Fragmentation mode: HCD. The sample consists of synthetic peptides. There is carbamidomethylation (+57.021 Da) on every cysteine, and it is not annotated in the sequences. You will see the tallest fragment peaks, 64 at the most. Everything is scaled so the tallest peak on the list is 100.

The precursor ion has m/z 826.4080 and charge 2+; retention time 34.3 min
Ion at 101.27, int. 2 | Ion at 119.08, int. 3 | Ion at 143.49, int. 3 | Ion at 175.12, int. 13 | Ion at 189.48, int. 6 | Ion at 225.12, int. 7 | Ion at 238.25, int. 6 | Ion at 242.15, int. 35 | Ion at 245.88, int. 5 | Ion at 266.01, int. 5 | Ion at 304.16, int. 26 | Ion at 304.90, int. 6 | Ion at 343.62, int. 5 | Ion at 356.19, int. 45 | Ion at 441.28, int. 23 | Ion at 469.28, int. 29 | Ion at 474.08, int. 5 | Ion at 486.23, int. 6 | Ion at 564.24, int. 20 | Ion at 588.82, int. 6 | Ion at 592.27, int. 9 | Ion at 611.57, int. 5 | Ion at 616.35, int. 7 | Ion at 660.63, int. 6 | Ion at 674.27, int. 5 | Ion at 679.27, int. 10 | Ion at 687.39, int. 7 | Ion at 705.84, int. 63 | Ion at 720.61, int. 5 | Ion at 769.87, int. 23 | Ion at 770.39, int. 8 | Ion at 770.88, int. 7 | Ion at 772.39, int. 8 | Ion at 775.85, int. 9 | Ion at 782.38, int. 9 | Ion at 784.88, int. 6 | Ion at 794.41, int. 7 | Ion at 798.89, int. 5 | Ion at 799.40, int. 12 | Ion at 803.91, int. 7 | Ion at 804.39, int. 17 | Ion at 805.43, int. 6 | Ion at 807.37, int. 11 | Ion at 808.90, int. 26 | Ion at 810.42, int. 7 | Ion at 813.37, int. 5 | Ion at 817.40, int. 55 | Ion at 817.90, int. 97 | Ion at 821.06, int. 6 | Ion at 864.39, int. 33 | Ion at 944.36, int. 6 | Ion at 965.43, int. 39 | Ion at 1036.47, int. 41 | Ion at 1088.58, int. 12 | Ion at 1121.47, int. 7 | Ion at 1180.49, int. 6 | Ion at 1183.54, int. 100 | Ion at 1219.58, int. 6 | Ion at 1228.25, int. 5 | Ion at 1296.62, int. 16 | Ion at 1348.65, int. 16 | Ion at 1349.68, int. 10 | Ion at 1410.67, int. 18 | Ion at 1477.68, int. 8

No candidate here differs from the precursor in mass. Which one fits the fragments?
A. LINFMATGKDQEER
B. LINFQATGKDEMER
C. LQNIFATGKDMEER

Option C.

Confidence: almost certain, 99%
Fragment matches: 175.12 [y1 +R]; 304.16 [y2 +E]; 564.24 [y4 +ME]; 679.27 [y5 +D]; 807.37 [y6 +K]; 864.39 [y7 +G]; 965.43 [y8 +T]; 1036.47 [y9 +A]; 1183.54 [y10 +F]; 592.27 [y10++]; 1296.62 [y11 +I]; 1410.67 [y12 +N]; 705.84 [y12++]; 769.87 [y13++ +Q]; 242.15 [b2 +LQ]; 356.19 [b3 +N]; 469.28 [b4 +I]; 616.35 [b5 +F]; 687.39 [b6 +A]; 1088.58 [b10]; 1348.65 [b12 +ME]; 225.12 [b2-NH3]; 441.28 [a4]; 817.40 [p-H2O++]; 817.90 [p-NH3++]